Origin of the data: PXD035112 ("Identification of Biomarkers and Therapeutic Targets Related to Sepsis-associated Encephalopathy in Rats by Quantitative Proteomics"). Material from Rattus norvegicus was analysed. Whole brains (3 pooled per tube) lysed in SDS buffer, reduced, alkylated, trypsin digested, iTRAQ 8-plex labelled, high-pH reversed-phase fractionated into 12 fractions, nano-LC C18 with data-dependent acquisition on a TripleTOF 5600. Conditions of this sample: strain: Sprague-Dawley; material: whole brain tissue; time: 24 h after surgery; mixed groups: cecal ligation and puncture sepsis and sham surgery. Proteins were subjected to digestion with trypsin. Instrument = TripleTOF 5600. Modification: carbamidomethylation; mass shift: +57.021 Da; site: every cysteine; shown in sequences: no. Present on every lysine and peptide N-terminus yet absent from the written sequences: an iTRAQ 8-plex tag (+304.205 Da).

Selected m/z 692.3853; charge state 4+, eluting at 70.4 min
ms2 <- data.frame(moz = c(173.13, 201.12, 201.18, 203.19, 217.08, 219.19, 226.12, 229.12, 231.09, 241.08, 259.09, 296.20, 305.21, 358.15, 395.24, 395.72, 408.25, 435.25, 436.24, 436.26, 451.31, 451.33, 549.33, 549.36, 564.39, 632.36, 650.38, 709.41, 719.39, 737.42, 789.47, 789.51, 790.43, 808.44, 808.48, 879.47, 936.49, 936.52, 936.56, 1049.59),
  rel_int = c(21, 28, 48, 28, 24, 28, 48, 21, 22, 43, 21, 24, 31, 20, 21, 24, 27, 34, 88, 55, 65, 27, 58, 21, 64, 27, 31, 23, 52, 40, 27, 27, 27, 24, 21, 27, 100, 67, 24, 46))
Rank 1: MITSAAGIISLLDEEEPQLK - fairly high, 90%
Chemical formula: C108[13C]14H208N28[15N]2O39S
Mass error: -8.1 ppm
Bonds covered: 9 of 19
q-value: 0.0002
From protein: 26S proteasome non-ATPase regulatory subunit 1 (Psmd1, O88761)
Residues: 1-20
Neutral mass: 2765.512 Da
Explained peaks:
ion	m/z
y1	451.31
y2	564.39
y4	789.51
b1	436.26
b2	549.33
b3	650.38
b4	737.42
b7	936.52
b8	1049.59
b4-H2O	719.39
b5-H2O	790.43